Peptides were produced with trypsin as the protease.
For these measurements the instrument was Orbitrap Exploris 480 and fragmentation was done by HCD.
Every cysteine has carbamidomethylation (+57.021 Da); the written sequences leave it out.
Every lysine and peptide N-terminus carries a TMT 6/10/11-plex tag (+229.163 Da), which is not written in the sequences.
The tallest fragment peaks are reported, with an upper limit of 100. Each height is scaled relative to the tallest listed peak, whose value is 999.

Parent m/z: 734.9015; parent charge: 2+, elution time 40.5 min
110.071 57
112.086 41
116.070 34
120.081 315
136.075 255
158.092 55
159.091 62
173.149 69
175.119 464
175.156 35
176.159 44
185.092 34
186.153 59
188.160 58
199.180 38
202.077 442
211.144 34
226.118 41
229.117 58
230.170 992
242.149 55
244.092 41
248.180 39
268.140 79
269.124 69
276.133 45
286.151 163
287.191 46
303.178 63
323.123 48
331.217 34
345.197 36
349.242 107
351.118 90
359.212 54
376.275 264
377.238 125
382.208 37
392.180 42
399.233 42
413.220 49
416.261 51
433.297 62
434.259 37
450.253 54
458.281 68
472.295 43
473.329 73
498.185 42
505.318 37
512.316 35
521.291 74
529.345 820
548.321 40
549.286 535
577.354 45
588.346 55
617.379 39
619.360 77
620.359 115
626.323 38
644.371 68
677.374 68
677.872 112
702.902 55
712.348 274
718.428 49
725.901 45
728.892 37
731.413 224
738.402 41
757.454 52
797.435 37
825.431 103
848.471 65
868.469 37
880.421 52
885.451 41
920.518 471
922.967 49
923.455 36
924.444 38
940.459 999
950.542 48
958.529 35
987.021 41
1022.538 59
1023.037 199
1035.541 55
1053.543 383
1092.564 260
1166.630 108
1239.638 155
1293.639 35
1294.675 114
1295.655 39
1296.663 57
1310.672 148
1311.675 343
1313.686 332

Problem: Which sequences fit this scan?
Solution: {"FGDYIDLIQR": "99%"}

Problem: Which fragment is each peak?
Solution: 112.086 immonium R-17; 120.081 immonium F; 136.075 immonium Y; 158.092 y1-17; 175.119 y1; 229.117 internal ID; 230.170 intact tag; 242.149 internal IQ; 286.151 y2-17; 303.178 y2; 349.242 a1; 377.238 b1; 392.180 internal DYI; 399.233 y3-17; 416.261 y3; 434.259 b2; 512.316 y4-17; 521.291 a3; 529.345 y4; 549.286 b3; 644.371 y5; 712.348 b4; 725.901 parent-18^2; 757.454 y6; 797.435 a5; 825.431 b5; 920.518 y7; 940.459 b6; 1035.541 y8; 1053.543 b7; 1092.564 y9; 1166.630 b8; 1294.675 b9

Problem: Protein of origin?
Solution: Cupin-like domain-containing protein (EG352_14750, A0A1Z3W6T4, Chryseobacterium indologenes), residues 82 to 91; the same sequence is also encoded elsewhere (other genes: 3).

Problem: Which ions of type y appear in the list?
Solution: y1, y2, y3, y4, y5, y6, y7, y8 and y9.

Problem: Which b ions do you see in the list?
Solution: b1, b2, b3, b4, b5, b6, b7, b8 and b9.